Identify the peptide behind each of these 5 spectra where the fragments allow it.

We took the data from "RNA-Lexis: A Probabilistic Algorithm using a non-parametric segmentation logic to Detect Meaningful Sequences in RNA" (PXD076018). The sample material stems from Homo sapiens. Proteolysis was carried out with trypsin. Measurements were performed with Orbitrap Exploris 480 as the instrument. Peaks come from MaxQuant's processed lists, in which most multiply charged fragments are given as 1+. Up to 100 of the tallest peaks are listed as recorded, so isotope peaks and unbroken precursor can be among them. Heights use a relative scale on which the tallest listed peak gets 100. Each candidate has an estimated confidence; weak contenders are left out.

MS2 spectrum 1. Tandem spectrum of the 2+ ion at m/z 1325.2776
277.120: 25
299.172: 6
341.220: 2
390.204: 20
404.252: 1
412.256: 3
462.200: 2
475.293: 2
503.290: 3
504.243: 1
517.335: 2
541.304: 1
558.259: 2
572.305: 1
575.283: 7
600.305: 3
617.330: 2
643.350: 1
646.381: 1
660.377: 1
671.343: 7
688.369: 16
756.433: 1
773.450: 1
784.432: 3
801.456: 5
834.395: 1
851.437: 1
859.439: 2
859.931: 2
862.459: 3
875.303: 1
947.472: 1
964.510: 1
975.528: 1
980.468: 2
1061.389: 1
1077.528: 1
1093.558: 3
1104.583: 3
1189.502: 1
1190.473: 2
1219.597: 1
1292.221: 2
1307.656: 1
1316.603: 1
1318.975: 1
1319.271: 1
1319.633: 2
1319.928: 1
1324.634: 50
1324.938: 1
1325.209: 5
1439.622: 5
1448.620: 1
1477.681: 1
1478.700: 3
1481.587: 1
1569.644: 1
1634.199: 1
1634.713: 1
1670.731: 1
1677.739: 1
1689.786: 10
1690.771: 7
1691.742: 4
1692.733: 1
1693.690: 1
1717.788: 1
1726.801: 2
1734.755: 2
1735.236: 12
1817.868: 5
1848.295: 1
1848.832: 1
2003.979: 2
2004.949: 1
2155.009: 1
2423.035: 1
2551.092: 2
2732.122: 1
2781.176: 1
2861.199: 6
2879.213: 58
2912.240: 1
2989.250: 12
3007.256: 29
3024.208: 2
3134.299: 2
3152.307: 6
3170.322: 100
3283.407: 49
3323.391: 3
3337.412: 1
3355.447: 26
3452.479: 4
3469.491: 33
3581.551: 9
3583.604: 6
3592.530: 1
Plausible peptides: unidentified

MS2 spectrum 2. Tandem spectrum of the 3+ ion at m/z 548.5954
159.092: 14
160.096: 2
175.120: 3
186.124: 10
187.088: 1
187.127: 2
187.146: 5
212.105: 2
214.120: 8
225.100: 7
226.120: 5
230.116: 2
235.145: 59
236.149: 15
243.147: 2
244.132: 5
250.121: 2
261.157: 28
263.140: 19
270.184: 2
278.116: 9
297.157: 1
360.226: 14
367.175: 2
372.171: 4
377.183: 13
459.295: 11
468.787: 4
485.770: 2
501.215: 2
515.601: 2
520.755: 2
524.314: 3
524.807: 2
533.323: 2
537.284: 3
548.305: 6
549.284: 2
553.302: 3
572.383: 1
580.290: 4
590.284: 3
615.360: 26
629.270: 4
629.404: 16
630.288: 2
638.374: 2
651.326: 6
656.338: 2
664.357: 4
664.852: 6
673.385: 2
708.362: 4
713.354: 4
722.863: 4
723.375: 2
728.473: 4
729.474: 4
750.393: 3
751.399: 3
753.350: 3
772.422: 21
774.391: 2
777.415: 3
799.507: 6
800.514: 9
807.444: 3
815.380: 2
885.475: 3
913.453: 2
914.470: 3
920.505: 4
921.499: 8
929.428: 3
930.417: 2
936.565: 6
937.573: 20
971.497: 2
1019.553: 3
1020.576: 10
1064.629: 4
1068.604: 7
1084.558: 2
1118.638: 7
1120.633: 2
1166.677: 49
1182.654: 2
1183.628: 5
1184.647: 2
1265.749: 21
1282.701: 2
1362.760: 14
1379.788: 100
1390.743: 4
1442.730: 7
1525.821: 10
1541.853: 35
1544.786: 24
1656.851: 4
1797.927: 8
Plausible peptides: unassigned

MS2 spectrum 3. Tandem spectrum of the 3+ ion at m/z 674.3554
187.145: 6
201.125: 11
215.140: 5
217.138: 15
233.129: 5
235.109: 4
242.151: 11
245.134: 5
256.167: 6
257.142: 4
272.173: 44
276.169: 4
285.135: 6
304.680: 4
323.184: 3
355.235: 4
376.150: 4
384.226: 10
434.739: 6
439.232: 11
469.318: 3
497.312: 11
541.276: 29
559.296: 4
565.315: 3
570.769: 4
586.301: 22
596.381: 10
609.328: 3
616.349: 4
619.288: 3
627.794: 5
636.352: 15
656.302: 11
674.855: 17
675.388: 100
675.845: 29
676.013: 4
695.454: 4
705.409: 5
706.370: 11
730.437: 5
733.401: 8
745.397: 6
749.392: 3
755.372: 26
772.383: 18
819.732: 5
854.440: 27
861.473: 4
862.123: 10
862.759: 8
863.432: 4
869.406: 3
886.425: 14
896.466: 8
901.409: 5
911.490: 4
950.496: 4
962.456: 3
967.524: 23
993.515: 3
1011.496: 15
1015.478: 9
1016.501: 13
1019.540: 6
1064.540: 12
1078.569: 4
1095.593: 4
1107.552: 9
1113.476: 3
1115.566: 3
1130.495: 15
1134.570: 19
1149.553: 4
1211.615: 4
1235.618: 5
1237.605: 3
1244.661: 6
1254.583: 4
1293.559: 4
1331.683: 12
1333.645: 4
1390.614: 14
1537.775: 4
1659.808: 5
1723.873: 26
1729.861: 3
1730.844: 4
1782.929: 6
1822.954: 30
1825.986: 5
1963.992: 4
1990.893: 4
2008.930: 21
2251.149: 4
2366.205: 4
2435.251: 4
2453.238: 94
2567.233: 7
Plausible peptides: unassigned

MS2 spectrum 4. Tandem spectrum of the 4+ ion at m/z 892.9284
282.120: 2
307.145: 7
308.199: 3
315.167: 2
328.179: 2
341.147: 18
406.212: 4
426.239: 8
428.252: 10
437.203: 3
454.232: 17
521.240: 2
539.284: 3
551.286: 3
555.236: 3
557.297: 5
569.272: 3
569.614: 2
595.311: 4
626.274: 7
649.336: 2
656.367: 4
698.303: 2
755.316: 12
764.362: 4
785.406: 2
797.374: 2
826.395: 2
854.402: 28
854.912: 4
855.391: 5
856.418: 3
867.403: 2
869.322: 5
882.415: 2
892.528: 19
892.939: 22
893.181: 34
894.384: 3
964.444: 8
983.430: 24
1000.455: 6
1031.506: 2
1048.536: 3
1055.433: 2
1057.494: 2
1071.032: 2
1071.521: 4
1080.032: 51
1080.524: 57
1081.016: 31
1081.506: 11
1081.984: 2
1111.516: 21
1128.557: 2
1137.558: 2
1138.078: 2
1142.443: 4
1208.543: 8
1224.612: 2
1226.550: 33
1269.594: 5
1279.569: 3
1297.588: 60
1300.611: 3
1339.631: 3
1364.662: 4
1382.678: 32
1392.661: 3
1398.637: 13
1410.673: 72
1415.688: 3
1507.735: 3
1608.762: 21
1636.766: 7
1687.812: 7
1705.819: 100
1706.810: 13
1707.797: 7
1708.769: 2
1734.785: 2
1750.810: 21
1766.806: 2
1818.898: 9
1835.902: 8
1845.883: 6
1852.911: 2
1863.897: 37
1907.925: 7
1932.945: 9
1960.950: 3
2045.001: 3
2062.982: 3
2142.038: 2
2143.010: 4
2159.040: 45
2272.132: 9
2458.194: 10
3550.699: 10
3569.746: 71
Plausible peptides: no confident match

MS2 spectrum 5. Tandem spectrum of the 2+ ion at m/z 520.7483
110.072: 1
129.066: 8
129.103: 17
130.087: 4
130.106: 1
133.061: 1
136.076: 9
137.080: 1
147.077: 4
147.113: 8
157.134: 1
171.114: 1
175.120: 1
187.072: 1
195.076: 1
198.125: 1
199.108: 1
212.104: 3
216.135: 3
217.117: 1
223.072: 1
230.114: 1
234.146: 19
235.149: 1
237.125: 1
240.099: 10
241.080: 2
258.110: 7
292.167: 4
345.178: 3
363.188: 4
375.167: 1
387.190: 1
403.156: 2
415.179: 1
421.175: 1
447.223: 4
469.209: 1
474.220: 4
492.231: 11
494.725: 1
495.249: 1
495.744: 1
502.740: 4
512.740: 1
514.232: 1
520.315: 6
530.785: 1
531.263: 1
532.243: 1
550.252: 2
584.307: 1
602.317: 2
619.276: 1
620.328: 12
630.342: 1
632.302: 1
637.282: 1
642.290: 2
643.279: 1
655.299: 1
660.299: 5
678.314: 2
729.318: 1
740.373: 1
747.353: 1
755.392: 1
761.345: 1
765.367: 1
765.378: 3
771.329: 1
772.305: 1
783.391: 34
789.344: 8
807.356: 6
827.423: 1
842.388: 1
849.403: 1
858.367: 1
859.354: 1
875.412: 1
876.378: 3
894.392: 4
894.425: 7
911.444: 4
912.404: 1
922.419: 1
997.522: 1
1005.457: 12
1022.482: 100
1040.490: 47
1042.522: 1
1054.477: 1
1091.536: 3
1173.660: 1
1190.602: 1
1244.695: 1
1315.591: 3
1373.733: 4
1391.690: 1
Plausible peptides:
1) KYDEEAASK - likely
Fragment assignments:
129.103	y1-H2O
130.087	y1-NH3
130.106	y1-H2O isotope
136.076	imm Y
137.080	imm Y isotope
147.113	y1
216.135	y2-H2O
217.117	y2-NH3
234.146	y2
235.149	y2 isotope
292.167	b2
375.167	y7++
789.344	b7-H2O
807.356	b7
876.378	b8-H2O
894.392	b8
912.404	y8
1040.490	parent